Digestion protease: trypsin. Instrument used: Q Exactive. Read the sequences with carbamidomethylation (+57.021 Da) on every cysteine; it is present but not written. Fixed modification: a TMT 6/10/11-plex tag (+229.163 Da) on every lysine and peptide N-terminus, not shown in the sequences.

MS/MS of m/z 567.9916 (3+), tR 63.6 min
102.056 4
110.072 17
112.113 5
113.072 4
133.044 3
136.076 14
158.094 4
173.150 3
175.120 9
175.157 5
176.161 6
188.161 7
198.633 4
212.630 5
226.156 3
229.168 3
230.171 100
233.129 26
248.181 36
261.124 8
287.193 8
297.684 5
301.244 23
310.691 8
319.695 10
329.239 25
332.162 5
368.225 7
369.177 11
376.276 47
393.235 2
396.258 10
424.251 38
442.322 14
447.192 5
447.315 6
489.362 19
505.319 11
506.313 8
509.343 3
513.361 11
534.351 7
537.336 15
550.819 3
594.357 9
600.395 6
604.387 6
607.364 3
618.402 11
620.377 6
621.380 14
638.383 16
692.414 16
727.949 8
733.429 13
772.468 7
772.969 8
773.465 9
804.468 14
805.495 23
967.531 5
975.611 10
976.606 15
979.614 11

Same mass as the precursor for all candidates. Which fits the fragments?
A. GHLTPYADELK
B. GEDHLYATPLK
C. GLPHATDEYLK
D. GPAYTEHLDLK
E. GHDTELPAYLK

It is A, GHLTPYADELK.

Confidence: high
Interpreted peaks:
- y1 +K, 376.276
- y2 +L, 489.362
- y3 +E, 618.402
- y4 +D, 733.429
- y5 +A, 804.468
- y6 +Y, 967.531
- b1 +G, 287.193
- b2 +H, 424.251
- b2 2+, 212.630
- b3 +L, 537.336
- b4 +T, 638.383
- b4 2+, 319.695
- b5 2+ +P, 368.225
- y3-H2O, 600.395
- b4-H2O, 620.377
- b4-H2O 2+, 310.691
- a2, 396.258
- a3, 509.343
- internal PYA, 332.162
- internal PYAD, 447.192
- immonium E, 102.056
- immonium H, 110.072
- immonium Y, 136.076
- intact tag, 230.171
Probable co-eluting peptide: VLASSAK/2 at m/z 567.37, with b2 442.322, y2 447.315, b3 513.361, y4 621.380, y5 692.414, y6 805.495